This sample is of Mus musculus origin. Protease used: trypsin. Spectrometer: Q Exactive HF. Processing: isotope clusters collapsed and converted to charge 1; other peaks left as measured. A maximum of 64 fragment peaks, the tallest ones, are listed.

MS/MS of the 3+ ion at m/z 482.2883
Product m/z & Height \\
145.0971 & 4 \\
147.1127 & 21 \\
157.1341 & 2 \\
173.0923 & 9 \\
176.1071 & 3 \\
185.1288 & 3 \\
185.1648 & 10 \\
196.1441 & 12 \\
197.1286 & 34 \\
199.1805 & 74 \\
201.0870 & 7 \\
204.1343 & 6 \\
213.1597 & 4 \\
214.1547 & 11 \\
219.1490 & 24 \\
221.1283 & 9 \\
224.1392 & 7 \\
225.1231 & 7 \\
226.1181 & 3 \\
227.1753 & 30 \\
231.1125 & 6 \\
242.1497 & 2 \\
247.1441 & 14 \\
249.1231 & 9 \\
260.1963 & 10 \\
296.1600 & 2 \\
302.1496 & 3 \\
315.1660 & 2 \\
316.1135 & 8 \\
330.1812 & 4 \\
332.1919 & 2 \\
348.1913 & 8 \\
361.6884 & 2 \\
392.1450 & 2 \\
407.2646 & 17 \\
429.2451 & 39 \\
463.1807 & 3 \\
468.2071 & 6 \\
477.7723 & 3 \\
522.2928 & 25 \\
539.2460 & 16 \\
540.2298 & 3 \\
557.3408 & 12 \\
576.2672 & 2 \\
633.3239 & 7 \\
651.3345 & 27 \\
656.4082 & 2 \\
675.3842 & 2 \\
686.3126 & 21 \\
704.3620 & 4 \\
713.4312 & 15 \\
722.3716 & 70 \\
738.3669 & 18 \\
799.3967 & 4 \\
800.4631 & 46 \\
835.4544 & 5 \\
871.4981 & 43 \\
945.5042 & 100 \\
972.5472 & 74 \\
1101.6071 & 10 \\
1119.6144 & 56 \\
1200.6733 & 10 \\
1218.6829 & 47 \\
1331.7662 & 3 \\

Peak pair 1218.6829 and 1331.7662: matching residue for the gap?
The observed gap, 113.0833, agrees with the residue mass of leucine or isoleucine (L/I), 113.0841.

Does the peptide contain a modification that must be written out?
No.

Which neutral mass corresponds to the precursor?
1443.843 Da, which is the difference m/z − 1.00728 multiplied by 3.

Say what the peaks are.
mz,ion
147.11,y1
204.13,y2
332.19,y3
429.25,y4
557.34,y5
656.41,y6
713.43,y7
800.46,y8
871.50,y9
972.55,y10
1119.61,y11
1218.68,y12
1331.77,y13
227.18,b2
315.17,y3-NH3
477.77,y10-H2O^2
1101.61,y11-H2O
1200.67,y12-H2O
199.18,a2
145.10,internal TA-CO
173.09,internal TA
185.16,internal LV-CO
213.16,internal LV
219.15,internal VF-CO
221.13,internal FT-CO
226.12,internal PQ
231.11,internal FT-H2O
247.14,internal VF
249.12,internal FT
330.18,internal VFT-H2O
348.19,internal VFT

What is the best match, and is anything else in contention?
LLVFTASGVKPQGK
Chance of being right: 0.99

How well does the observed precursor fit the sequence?
Referenced to the computed m/z of 482.2889, the error is -1.3 ppm.

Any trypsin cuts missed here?
Count: 0.